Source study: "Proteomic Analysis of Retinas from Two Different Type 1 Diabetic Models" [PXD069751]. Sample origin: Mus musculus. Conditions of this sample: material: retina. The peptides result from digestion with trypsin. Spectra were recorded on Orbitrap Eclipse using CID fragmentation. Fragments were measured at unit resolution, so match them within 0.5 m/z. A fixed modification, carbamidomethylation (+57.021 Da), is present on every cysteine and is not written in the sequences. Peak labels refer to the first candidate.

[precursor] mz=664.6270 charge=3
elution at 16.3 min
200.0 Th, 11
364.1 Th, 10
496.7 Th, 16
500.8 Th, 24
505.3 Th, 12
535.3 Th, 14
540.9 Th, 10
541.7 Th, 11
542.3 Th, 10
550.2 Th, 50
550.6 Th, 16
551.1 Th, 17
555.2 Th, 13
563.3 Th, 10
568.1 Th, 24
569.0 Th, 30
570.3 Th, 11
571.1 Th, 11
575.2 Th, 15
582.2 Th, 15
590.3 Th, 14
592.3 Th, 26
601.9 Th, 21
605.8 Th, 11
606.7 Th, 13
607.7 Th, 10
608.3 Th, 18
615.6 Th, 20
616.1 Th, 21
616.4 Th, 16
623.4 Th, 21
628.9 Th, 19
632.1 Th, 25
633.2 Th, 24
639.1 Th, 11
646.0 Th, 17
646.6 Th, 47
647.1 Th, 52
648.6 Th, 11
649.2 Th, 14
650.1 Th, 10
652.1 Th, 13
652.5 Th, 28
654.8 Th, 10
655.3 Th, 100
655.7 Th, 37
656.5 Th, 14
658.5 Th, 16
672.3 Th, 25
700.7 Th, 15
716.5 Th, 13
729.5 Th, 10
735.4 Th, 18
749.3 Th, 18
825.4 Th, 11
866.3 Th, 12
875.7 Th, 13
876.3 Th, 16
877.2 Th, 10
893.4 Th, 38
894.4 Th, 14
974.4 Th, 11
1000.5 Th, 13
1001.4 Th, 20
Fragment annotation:
ion	m/z
y4	505.3
y5 +S	592.3
y6 +G	649.2
y8 +DE	893.4
y9^2 +V	496.7
y12^2 +EVA	646.6
b9	1000.5
b9^2	500.8
b10^2 +V	550.2
b12^2 +DE	672.3
y5-NH3	575.2
y8-NH3	876.3
b5-H2O	555.2
y8-NH3 isotope	877.2
y8 isotope	894.4
Proposed peptides:
  KEEGEQEVAVDEGSDENK (confidence 0.99)
Elemental formula: C79H126N22O38 | Monoisotopic mass: 1990.8603 Da | Error: -0.6 ppm | Share of listed intensity explained: 27% | From protein: High mobility group nucleosome-binding domain-containing protein 5 (Hmgn5, Q9JL35) | Species: Mus musculus | Measured neutral mass: 1990.859 Da | Order taken from the database: K1-Q6, E7-A9, D11-E12, D15-K18